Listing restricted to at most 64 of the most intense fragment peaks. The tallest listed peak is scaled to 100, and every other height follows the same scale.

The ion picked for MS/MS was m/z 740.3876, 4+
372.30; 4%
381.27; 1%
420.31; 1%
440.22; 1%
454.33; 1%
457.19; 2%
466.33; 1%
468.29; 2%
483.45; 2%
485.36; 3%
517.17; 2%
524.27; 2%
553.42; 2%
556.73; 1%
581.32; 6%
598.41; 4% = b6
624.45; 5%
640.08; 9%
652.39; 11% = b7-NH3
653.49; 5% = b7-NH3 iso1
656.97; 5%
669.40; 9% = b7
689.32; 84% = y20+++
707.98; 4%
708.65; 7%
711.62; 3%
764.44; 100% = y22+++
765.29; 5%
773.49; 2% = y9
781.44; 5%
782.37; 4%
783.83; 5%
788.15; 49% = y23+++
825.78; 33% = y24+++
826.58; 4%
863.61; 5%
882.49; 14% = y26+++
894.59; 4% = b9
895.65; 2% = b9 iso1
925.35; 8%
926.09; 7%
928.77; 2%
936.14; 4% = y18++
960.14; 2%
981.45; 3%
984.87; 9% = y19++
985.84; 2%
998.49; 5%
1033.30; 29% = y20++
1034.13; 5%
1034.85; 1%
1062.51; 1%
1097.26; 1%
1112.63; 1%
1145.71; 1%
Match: GAE[Carbamidomethyl]GILAPQPPPPQQHQERPGAAAIGSAR
Probability: 30%
Alternatives: [Carbamidomethyl]-GAEGILAPQPPPPQQHQERPGAAAIGSAR, probability 5%
Observed mass: 2957.521 Da

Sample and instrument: The sample analysed here came from Homo sapiens. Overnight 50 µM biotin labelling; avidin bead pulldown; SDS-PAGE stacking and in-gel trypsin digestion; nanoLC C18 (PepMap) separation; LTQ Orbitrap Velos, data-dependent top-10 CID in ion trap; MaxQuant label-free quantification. The sample: strain: MDA-MB-231; material: cells; extract: avidin pulldown of biotinylated proteins. The protease here was trypsin. The mass spectrometer used for acquisition was LTQ Orbitrap Velos. MS2 resolution: low (0.5 m/z tolerance).